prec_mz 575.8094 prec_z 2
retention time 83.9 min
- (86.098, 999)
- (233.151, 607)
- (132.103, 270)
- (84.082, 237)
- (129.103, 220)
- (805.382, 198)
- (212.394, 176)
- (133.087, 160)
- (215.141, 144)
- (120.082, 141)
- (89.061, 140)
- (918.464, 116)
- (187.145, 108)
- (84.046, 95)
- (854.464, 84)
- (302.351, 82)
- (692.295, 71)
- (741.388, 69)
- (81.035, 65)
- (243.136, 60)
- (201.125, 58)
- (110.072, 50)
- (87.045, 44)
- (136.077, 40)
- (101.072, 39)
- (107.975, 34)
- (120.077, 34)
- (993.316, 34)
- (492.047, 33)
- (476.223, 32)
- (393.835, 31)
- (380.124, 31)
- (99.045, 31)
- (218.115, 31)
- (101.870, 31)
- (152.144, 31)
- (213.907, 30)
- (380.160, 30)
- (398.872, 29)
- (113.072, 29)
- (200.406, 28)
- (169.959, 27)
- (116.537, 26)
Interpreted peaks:
132.103 y_1
233.151 y_2
476.223 b_4
692.295 b_6
805.382 b_7
918.464 b_8
215.141 y_2-H2O
741.388 b_7-CH4SO
854.464 b_8-CH4SO
84.046 imm. E-H2O
84.082 imm. K-NH3
86.098 imm. L/I
Best match: KEAM[Oxidation]TDIITL
Estimated probability: 99%
Other candidates: n/a
Formula: C49H87N11O18S | Theoretical neutral mass: 1149.5951 Da | Intensity explained: 61% | Protein: Carnitine O-palmitoyltransferase 1, liver isoform (CPT1A, P50416) | Species: Homo sapiens | Order not fixed by the main ion series: K1-M4, T5-D6

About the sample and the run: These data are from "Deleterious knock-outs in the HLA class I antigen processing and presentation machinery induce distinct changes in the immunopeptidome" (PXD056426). The biological source of the sample is Homo sapiens. Conditions of this sample: strain: HAP1; material: cultured cells; extract: HLA class I immunopeptides (W6/32 immunoprecipitation). The workflow contained no protease digestion step. MS/MS on Q Exactive HF, fragmentation by HCD.